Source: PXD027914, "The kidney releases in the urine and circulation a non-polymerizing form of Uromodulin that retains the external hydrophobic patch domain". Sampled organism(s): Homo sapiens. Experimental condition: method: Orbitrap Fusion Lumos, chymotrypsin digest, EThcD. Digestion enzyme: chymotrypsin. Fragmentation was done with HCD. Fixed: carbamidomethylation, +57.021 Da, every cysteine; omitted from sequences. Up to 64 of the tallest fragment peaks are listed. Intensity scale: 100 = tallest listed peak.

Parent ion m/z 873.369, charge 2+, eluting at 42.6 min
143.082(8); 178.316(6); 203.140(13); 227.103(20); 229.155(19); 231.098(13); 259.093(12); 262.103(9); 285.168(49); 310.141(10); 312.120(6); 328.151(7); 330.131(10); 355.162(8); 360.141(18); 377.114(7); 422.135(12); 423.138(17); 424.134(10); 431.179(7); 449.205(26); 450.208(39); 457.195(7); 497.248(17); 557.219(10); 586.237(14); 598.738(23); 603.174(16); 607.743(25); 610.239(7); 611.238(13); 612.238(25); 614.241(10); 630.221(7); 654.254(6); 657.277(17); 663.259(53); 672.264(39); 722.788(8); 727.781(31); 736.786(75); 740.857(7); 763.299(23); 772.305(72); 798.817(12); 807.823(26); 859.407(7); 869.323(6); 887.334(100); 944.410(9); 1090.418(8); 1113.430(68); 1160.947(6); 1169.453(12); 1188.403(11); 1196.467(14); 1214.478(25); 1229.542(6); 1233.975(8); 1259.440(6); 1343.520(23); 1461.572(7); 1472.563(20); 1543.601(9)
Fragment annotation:
| m/z | ion |
|---|---|
| 203.140 | y2 |
| 859.407 | y8 |
| 1461.572 | y13 |
| 285.168 | b2 |
| 497.248 | b4 |
| 657.277 | b5 |
| 772.305 | b6 |
| 887.334 | b7 |
| 1113.430 | b9 |
| 557.219 | b9^2+ |
| 1214.478 | b10 |
| 607.743 | b10^2+ |
| 1343.520 | b11 |
| 672.264 | b11^2+ |
| 1472.563 | b12 |
| 736.786 | b12^2+ |
| 1543.601 | b13 |
| 807.823 | b14^2+ |
| 869.323 | b7-18 |
| 1196.467 | b10-18 |
| 598.738 | b10-18^2+ |
| 663.259 | b11-18^2+ |
| 727.781 | b12-18^2+ |
| 763.299 | b13-18^2+ |
| 798.817 | b14-18^2+ |
| 143.082 | AA internal |
| 227.103 | PE internal |
| 231.098 | ET internal |
| 259.093 | EE internal |
| 310.141 | PET-18 internal |
| 312.120 | EEA-18 internal |
| 328.151 | PET internal |
| 330.131 | EEA internal |
| 360.141 | ETE internal |
| 431.179 | TEEA internal |
| 457.195 | PETE internal |
| 586.237 | PETEE internal |
| 603.174 | PN[Deamidated]CDD internal |
Assignment: RQPN[Deamidated]CDDPETEEAAL
Reliability: high, 98%
Molecular formula: C69H108N20O31S
Intensity explained: 75%
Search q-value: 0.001
Taxon: Homo sapiens
Neutral mass: 1744.723 Da
Residues the ladder does not order: R1-Q2, P3-N4, P8-E9